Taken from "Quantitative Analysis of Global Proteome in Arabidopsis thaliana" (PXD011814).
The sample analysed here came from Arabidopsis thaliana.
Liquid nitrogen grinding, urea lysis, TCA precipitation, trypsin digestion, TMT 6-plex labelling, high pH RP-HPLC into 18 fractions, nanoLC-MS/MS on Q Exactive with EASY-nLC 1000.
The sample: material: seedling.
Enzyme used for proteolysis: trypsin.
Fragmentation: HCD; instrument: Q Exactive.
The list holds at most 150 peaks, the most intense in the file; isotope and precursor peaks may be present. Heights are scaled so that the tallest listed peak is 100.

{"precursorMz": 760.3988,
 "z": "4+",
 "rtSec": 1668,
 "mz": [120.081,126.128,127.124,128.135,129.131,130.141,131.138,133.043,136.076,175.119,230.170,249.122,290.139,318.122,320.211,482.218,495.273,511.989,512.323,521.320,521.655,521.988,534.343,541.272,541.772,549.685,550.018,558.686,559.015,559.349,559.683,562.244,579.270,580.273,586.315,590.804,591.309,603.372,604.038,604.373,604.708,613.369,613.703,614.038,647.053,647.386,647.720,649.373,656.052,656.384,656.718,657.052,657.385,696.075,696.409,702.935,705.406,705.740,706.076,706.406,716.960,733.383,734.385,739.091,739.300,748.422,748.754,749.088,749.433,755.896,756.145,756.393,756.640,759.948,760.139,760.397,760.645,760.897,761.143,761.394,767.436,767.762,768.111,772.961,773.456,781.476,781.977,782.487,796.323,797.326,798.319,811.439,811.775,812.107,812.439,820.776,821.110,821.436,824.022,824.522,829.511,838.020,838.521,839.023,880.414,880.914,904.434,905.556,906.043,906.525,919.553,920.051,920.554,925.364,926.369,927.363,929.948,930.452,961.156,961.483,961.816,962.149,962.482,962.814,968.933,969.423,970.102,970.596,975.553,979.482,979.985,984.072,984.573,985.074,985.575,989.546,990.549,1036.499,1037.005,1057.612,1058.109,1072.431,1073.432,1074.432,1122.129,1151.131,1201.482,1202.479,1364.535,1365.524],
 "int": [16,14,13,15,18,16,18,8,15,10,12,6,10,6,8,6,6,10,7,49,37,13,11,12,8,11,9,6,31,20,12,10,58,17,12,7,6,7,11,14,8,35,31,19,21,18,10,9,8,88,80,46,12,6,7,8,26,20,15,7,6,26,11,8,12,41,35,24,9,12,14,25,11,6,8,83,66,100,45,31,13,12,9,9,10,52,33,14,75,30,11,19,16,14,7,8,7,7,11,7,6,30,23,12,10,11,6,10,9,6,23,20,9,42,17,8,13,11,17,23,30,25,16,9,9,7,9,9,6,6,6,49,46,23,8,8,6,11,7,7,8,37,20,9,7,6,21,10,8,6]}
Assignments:
175.119,y1
482.218,y3
579.270,y4
290.139,y4++
739.300,y5
796.323,y6
925.364,y7
1072.431,y8
1201.482,y9
1364.535,y10
320.211,b4++
716.960,b9++
781.476,b10++
521.320,b10+++
838.020,b11++
559.015,b11+++
919.553,b12++
613.369,b12+++
984.072,b13++
656.384,b13+++
1057.612,b14++
705.406,b14+++
1122.129,b15++
748.422,b15+++
767.436,b16+++
820.776,b17+++
318.122,y2-NH3
562.244,y4-NH3
603.372,b7-NH3++
772.961,b10-NH3++
829.511,b11-NH3++
975.553,b13-NH3++
755.896,parent-H2O++++
756.145,parent-NH3++++
760.397,parent++++
120.081,imm. F
133.043,imm. C(cam)
136.076,imm. Y
230.170,cleaved tag
126.128,tag reporter
127.124,tag reporter
128.135,tag reporter
129.131,tag reporter
130.141,tag reporter
131.138,tag reporter
521.655,b10+++ isotope
521.988,b10+++ 2nd isotope
559.349,b11+++ isotope
559.683,b11+++ 2nd isotope
580.273,y4 isotope
613.703,b12+++ isotope
614.038,b12+++ 2nd isotope
656.718,b13+++ isotope
657.052,b13+++ 2nd isotope
657.385,b13+++ 3rd isotope
705.740,b14+++ isotope
706.076,b14+++ 2nd isotope
706.406,b14+++ 3rd isotope
748.754,b15+++ isotope
749.088,b15+++ 2nd isotope
756.393,parent-NH3++++ isotope
756.640,parent-NH3++++ 2nd isotope
760.645,parent++++ isotope
760.897,parent++++ 2nd isotope
761.143,parent++++ 3rd isotope
773.456,b10-NH3++ isotope
781.977,b10++ isotope
797.326,y6 isotope
821.110,b17+++ isotope
838.521,b11++ isotope
839.023,b11++ 2nd isotope
920.051,b12++ isotope
920.554,b12++ 2nd isotope
926.369,y7 isotope
984.573,b13++ isotope
985.074,b13++ 2nd isotope
985.575,b13++ 3rd isotope
1058.109,b14++ isotope
1073.432,y8 isotope
1074.432,y8 2nd isotope
1202.479,y9 isotope
Assignment: [TMT6plex]-VGPRPEK[TMT6plex]PIEIYEFEGC[Carbamidomethyl]PFC[Carbamidomethyl]R
Confidence: high
Mods: a TMT 6/10/11-plex tag on the N-terminus, a TMT 6/10/11-plex tag on K7, carbamidomethylation on C17 and carbamidomethylation on C20; Bonds covered: 12 of 20; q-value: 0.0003; Stretches of unproven order: V1-R4, P5-I9, F19-C20